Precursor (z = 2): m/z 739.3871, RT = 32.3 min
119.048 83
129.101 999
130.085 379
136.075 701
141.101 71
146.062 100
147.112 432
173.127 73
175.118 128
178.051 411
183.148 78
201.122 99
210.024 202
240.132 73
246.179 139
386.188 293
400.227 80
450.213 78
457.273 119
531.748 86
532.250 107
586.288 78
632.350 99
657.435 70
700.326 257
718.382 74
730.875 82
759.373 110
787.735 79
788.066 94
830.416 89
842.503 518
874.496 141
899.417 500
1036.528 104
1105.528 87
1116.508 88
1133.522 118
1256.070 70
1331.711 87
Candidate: [+43.0058]-RSLGENAQYAVVK
P(correct): 70%
Peak labels: y_1-H2O at 129.10, y_1-NH3 at 130.09, imm(Y) at 136.08, y_1 at 147.11, internal SL-CO at 173.13, internal SL at 201.12, y_2 at 246.18, b_7++ at 386.19, b_3 at 400.23, b_8++ at 450.21, b_9++ at 531.75, b_9++ isotope at 532.25, b_5 at 586.29, b_6 at 700.33, precursor-NH3++ at 730.88, b_8 at 899.42, a_10 at 1105.53, b_10-NH3 at 1116.51, b_10 at 1133.52

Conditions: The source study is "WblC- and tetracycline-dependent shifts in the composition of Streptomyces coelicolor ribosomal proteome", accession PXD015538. The sample comes from Streptomyces coelicolor A3(2). The sample: strain: A3(2); material: 70S ribosome fraction; genotype: wblC deletion mutant; treatment: tetracycline; dose: 0.25 µg/ml; time: 2 h. The digesting enzyme was trypsin. MS instrument: Q Exactive | fragmentation: HCD.